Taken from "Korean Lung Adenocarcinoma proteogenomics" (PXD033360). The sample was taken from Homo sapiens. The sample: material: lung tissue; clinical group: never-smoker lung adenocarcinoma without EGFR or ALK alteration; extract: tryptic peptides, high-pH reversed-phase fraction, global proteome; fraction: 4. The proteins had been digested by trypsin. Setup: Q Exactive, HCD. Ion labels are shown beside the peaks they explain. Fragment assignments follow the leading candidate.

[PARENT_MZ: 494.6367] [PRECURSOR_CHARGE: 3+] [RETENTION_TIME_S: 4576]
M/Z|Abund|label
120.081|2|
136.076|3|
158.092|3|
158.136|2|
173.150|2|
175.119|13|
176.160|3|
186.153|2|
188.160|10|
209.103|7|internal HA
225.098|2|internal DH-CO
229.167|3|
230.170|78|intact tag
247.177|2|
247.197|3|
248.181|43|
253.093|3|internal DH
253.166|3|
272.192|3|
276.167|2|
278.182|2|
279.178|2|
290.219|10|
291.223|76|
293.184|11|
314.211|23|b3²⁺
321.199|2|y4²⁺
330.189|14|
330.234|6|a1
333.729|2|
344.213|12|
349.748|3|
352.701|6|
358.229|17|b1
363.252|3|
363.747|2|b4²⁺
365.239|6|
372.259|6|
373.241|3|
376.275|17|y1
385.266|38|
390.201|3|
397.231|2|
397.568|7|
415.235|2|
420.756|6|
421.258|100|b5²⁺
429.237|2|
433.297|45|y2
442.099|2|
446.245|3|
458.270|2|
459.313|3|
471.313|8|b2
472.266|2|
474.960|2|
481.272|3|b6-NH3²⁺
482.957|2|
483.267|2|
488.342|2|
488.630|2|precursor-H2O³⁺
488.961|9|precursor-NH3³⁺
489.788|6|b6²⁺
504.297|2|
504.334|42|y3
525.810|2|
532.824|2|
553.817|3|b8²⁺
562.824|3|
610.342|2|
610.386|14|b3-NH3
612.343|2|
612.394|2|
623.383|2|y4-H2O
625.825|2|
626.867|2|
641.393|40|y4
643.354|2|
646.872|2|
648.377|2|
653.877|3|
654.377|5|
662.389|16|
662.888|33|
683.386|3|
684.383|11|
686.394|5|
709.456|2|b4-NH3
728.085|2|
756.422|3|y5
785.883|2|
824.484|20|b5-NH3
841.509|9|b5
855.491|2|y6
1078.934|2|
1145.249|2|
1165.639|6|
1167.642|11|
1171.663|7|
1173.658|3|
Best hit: (tmt)-QIRVDHAGK(tmt), probability 99%
Formula: C59[13C]8H114N18[15N]2O17
Calculated monoisotopic mass: 1480.8880 Da
Precursor mass error: +0.2 ppm
Intensity explained: 50%
Backbone bonds with an ion: 8 of 8
Protein: RNA-binding protein 3 (RBM3, P98179)
Species: Homo sapiens
Measured neutral mass: 1480.888 Da